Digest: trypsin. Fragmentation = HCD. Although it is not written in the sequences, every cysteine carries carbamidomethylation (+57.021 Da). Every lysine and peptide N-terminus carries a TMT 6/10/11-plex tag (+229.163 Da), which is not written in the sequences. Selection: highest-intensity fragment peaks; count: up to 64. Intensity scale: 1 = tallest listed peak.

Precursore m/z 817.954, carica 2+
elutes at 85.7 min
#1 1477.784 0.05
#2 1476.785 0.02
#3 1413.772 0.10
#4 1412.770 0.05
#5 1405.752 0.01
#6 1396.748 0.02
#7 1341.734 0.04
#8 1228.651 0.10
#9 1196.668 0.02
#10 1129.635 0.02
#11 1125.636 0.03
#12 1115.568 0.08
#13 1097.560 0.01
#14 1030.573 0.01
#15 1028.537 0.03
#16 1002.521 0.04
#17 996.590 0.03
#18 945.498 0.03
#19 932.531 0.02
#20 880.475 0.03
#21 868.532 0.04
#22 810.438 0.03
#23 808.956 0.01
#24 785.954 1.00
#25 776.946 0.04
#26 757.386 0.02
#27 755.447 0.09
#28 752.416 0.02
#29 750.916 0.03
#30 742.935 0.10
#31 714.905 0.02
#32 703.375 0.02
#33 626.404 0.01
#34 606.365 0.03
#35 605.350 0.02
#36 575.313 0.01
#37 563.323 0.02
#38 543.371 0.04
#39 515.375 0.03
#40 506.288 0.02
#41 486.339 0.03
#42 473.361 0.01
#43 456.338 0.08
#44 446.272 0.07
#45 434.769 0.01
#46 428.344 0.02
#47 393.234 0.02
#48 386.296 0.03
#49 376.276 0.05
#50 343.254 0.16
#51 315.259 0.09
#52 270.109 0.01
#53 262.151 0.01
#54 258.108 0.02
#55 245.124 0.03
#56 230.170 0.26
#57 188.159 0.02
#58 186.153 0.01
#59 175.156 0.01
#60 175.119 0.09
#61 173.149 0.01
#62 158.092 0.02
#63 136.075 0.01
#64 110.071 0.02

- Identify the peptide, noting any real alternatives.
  {"LLSM[Oxidation]ELQEALSR": "99%"}

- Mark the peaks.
  175.119 (y1), 262.151 (y2), 446.272 (y4), 575.313 (y5), 703.375 (y6), 945.498 (y8), 343.254 (b1), 456.338 (b2), 543.371 (b3), 932.531 (b6), 158.092 (y1-NH3), 245.124 (y2-NH3), 1028.537 (y9-CH4SO), 1115.568 (y10-CH4SO), 1228.651 (y11-CH4SO), 626.404 (b4-CH4SO), 755.447 (b5-CH4SO), 868.532 (b6-CH4SO), 996.590 (b7-CH4SO), 1125.636 (b8-CH4SO), 1196.668 (b9-CH4SO), 315.259 (a1), 428.344 (a2), 515.375 (a3), 785.954 (p-CH4SO 2+), 230.170 (whole tag)

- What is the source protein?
  Protein canopy homolog 4 (Cnpy4, Q8BQ47, Mus musculus), residues 49 to 60.